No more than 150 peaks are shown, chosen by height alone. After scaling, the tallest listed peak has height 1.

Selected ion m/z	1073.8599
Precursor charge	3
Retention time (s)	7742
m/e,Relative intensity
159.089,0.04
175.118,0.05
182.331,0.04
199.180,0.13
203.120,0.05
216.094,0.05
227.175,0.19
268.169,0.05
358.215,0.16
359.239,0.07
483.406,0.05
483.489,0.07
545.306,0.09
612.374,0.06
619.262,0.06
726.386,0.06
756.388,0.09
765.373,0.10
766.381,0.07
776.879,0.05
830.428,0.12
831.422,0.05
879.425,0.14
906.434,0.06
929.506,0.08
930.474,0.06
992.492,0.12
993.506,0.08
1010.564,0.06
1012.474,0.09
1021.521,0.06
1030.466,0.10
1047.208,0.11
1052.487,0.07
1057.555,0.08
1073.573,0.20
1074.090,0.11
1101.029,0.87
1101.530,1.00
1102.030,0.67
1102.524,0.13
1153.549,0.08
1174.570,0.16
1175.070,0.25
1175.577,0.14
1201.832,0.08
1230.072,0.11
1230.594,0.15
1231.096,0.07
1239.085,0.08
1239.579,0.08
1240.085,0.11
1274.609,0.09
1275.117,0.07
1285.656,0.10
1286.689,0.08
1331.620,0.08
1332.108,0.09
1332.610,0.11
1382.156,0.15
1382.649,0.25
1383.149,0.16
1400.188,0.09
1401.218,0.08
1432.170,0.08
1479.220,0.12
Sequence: LIMVTNAEFPPYEYHEGGEIVGIDADIAR (near certain, 99%)
Modified residues: none
Elemental formula: C145H219N35O46S
Monoisotopic mass: 3218.5594 Da
Explained intensity: 69%
Bond coverage: 15 of 28
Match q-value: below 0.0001
Source protein: ABC transporter, substrate-binding protein, family 3 (CLOSTASPAR_04848, C0D6F1)
Location: 70-98
Protein's organism: [Clostridium] asparagiforme
Order not shown by the fragments: P11-E16, G17-I20, G22-D24, A25-D26, I27-A28
Assignments:
175.118: y1
199.180: a2
227.175: b2
358.215: b3
359.239: y3
545.306: y5
726.386: b7-17
756.388: y7-17
830.428: y8
929.506: y9
1052.487: y19^2+
1101.029: y20^2+
1101.530: y20^2+ isotope
1102.030: y20^2+ 2nd isotope
1102.524: y20^2+ 3rd isotope
1174.570: y21^2+
1175.070: y21^2+ isotope
1175.577: y21^2+ 2nd isotope
1230.072: y22-18^2+
1230.594: y22-17^2+
1231.096: y22-17^2+ isotope
1239.085: y22^2+
1239.579: y22^2+ isotope
1240.085: y22^2+ 2nd isotope
1274.609: y23^2+
1275.117: y23^2+ isotope
1285.656: y13
1331.620: y24^2+
1382.156: y25^2+
1382.649: y25^2+ isotope
1383.149: y25^2+ 2nd isotope
1479.220: b27-17^2+

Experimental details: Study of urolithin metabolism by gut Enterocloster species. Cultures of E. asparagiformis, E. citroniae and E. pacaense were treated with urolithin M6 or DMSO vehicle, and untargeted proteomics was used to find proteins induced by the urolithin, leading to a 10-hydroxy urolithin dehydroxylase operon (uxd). Recorded for this sample: material: cell lysate; treatment: vehicle (DMSO); time: 4 h. The proteins underwent trypsin digestion. Tandem mass spectra were obtained on Orbitrap Fusion.